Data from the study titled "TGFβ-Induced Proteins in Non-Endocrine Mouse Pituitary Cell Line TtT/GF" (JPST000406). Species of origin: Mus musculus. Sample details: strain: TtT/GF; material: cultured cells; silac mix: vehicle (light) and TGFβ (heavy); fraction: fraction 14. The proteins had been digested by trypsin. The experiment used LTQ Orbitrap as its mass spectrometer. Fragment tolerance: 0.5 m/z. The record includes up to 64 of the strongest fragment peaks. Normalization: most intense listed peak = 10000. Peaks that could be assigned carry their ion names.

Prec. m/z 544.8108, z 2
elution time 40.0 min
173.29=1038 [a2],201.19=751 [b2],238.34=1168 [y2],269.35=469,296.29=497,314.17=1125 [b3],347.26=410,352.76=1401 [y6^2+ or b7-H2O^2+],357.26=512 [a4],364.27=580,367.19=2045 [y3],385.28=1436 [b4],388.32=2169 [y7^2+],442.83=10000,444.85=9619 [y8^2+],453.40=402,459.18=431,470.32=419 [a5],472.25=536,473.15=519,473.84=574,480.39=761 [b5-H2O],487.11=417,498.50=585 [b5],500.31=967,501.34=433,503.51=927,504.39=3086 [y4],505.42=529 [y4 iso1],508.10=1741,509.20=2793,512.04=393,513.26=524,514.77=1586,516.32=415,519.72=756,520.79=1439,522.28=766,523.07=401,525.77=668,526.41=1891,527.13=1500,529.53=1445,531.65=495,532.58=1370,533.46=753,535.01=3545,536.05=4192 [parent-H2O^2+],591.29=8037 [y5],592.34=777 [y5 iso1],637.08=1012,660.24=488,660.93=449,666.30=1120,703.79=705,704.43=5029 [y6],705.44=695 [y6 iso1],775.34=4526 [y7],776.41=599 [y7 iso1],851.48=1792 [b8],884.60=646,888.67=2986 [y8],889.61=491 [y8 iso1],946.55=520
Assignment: SILALSHEGR[Label:13C(6)]
Estimated confidence: 0.99
PTMs: a heavy SILAC label on R10 | Molecular formula: C40[13C]6H79N15O15 | Error: -1.0 ppm | Explained intensity: 56% | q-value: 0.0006 | Protein: Prostaglandin F2 receptor negative regulator (Ptgfrn, Q9WV91) | Residues: 195-204 | Organism: Mus musculus | Measured neutral mass: 1087.607 Da | Residues the ladder does not order: S1-I2, G9-R10